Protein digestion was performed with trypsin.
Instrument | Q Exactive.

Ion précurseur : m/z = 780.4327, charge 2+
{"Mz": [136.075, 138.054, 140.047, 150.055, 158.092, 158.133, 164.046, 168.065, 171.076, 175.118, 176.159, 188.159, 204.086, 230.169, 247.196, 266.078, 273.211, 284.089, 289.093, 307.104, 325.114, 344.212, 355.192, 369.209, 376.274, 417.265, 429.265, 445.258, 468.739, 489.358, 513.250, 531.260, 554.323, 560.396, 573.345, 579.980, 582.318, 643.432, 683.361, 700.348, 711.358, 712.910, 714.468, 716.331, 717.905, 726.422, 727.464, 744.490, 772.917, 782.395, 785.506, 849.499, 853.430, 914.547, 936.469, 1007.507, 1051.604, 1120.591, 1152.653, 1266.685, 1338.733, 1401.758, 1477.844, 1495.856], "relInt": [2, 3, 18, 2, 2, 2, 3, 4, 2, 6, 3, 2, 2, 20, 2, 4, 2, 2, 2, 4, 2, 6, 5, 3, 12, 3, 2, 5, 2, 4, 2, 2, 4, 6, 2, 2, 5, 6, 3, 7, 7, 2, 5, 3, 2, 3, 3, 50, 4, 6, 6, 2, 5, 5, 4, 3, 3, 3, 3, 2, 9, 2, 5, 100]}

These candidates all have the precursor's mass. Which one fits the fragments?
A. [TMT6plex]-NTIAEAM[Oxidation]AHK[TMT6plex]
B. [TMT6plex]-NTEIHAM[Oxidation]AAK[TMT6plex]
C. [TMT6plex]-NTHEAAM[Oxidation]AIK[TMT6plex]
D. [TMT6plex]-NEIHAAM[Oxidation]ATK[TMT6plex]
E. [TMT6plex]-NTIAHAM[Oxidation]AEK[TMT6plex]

C
b and y ions with a match: 3 for A, 3 for B, 10 for C, 2 for D and 3 for E.

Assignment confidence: 0.99
Explained peaks: 376.27 [y1]; 489.36 [y2]; 560.40 [y3]; 849.50 [y6]; 344.21 [b1]; 445.26 [b2]; 582.32 [b3]; 711.36 [b4]; 782.40 [b5]; 853.43 [b6]; 643.43 [y4-CH4SO]; 714.47 [y5-CH4SO]; 785.51 [y6-CH4SO]; 914.55 [y7-CH4SO]; 1051.60 [y8-CH4SO]; 1152.65 [y9-CH4SO]; 936.47 [b7-CH4SO]; 1007.51 [b8-CH4SO]; 1120.59 [b9-CH4SO]; 417.27 [a2]; 554.32 [a3]; 683.36 [a4]; 230.17 [cleaved tag]